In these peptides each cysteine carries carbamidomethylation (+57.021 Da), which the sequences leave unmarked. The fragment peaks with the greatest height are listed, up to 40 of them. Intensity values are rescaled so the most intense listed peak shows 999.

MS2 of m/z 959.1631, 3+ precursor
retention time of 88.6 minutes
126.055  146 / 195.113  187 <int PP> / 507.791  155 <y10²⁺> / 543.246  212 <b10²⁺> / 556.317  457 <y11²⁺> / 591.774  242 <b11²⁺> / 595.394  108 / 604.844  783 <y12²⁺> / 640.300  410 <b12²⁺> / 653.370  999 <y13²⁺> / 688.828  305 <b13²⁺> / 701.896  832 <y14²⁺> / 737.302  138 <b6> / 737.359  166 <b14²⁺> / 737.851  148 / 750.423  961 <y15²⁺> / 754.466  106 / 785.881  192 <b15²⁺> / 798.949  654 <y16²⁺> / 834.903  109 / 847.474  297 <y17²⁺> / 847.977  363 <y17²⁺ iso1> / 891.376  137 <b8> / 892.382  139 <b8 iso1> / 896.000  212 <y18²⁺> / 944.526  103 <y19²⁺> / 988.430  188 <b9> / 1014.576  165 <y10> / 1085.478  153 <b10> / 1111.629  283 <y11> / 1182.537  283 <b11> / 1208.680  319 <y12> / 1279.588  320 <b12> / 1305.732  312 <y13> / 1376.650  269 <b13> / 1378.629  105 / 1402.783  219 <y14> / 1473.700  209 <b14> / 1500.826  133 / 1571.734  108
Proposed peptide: YAACRDPGPPPPPPPPPPPPPPPGLSPR
Reliability: good
Mods: only the fixed ones | Intensity explained: 92% | Cleavages seen: 12 of 27 | Species: Homo sapiens

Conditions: The sample originates from Homo sapiens. Sample details: strain: K562; material: cytoplasmic fraction; extract: total protein; method: nanoLC-MS/MS Q Exactive Plus, data-dependent. Enzyme: trypsin. Fragmentation by HCD.